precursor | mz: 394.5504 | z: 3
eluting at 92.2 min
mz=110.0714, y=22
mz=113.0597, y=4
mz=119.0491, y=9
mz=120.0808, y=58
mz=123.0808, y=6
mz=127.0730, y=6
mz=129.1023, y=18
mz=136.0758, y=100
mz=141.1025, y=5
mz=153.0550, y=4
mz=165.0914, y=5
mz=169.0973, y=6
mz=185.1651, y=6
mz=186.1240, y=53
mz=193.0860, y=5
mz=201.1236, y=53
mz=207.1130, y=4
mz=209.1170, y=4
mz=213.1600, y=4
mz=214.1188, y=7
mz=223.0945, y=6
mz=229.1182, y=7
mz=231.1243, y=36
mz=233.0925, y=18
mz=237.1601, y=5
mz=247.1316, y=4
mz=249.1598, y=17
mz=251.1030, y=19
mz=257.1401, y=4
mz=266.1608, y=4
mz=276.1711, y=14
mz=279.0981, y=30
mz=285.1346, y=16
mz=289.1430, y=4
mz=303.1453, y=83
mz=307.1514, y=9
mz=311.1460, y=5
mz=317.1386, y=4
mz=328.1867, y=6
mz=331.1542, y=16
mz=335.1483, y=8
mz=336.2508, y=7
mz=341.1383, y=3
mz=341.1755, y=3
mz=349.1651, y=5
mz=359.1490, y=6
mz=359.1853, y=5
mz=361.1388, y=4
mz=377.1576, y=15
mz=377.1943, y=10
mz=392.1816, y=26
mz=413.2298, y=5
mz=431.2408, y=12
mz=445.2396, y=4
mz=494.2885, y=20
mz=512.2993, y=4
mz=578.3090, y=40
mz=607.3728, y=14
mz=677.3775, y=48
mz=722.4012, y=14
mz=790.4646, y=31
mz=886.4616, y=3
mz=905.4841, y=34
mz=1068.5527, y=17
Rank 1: LYDIVFKHF
Assignment confidence: 99%
Elemental formula: C60H84N12O13
Precursor mass error: +1.1 ppm
Explained intensity: 64%
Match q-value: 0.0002
Protein match: Nuclear autoantigen Sp-100 (SP100, P23497)
Residues the ladder does not order: H8-F9
Interpreted peaks:
mz=110.0714, y=22, assignment=imm. H
mz=113.0597, y=4, assignment=n/a
mz=119.0491, y=9, assignment=n/a
mz=120.0808, y=58, assignment=imm. F
mz=123.0808, y=6, assignment=n/a
mz=127.0730, y=6, assignment=n/a
mz=129.1023, y=18, assignment=n/a
mz=136.0758, y=100, assignment=imm. Y
mz=141.1025, y=5, assignment=n/a
mz=153.0550, y=4, assignment=n/a
mz=165.0914, y=5, assignment=n/a
mz=169.0973, y=6, assignment=n/a
mz=185.1651, y=6, assignment=int IV-CO
mz=186.1240, y=53, assignment=n/a
mz=193.0860, y=5, assignment=n/a
mz=201.1236, y=53, assignment=int DI-CO
mz=207.1130, y=4, assignment=n/a
mz=209.1170, y=4, assignment=n/a
mz=213.1600, y=4, assignment=int IV
mz=214.1188, y=7, assignment=n/a
mz=223.0945, y=6, assignment=n/a
mz=229.1182, y=7, assignment=int DI
mz=231.1243, y=36, assignment=n/a
mz=233.0925, y=18, assignment=n/a
mz=237.1601, y=5, assignment=n/a
mz=247.1316, y=4, assignment=n/a
mz=249.1598, y=17, assignment=a2
mz=251.1030, y=19, assignment=int YD-CO
mz=257.1401, y=4, assignment=n/a
mz=266.1608, y=4, assignment=int KH
mz=276.1711, y=14, assignment=int FK
mz=279.0981, y=30, assignment=int YD
mz=285.1346, y=16, assignment=y2-H2O
mz=289.1430, y=4, assignment=n/a
mz=303.1453, y=83, assignment=y2
mz=307.1514, y=9, assignment=n/a
mz=311.1460, y=5, assignment=n/a
mz=317.1386, y=4, assignment=n/a
mz=328.1867, y=6, assignment=int DIV
mz=331.1542, y=16, assignment=n/a
mz=335.1483, y=8, assignment=n/a
mz=336.2508, y=7, assignment=n/a
mz=341.1383, y=3, assignment=n/a
mz=341.1755, y=3, assignment=n/a
mz=349.1651, y=5, assignment=n/a
mz=359.1490, y=6, assignment=n/a
mz=359.1853, y=5, assignment=n/a
mz=361.1388, y=4, assignment=n/a
mz=377.1576, y=15, assignment=n/a
mz=377.1943, y=10, assignment=n/a
mz=392.1816, y=26, assignment=b3
mz=413.2298, y=5, assignment=y3-H2O
mz=431.2408, y=12, assignment=y3
mz=445.2396, y=4, assignment=n/a
mz=494.2885, y=20, assignment=n/a
mz=512.2993, y=4, assignment=int VFKH
mz=578.3090, y=40, assignment=y4
mz=607.3728, y=14, assignment=n/a
mz=677.3775, y=48, assignment=y5
mz=722.4012, y=14, assignment=n/a
mz=790.4646, y=31, assignment=y6
mz=886.4616, y=3, assignment=n/a
mz=905.4841, y=34, assignment=y7
mz=1068.5527, y=17, assignment=y8

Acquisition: Sample origin: Homo sapiens. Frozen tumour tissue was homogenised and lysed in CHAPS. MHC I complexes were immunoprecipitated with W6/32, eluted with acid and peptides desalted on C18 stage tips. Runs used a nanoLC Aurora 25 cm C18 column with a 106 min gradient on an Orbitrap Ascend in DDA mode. Recorded for this sample: material: primary tumor tissue (large intestine); clinical group: colorectal adenocarcinoma; extract: HLA class I peptides (W6/32 immunoprecipitation). Keep in mind that nobody digested this sample with a protease before measuring it. The mass spectrometer was Orbitrap Ascend.